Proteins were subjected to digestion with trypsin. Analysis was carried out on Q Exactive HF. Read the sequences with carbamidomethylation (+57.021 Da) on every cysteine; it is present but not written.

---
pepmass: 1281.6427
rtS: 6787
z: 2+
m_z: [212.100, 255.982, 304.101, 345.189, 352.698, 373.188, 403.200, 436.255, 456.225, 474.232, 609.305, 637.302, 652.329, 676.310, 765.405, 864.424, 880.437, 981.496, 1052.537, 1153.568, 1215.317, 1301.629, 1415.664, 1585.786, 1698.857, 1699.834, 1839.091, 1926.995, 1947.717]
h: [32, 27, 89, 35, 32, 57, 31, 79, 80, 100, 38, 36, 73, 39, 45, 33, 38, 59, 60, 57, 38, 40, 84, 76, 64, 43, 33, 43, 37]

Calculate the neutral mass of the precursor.
Computed: 2561.271 Da. Method: (m/z − 1.00728) × 2.

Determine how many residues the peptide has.
24 amino acid residues.

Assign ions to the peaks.
373.188 [PFGA internal] | 403.200 [b4+] | 436.255 [y4+] | 456.225 [b5-H2O+] | 474.232 [b5+] | 609.305 [a6+] | 637.302 [b6+] | 652.329 [y6+] | 676.310 [b7-H2O+] | 765.405 [y7+] | 864.424 [b9+] | 880.437 [y8+] | 981.496 [y9+] | 1052.537 [y10+] | 1153.568 [y11+] | 1415.664 [y13+] | 1585.786 [y14+] | 1698.857 [y15+]

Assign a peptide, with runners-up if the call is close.
* TPFGAYGGLLK[Acetyl]DFTATDLSEFAAK	firm

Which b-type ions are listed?
b4, b5, b6 and b9.

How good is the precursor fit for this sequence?
Theory gives m/z 1281.6418; the error is then +0.7 ppm.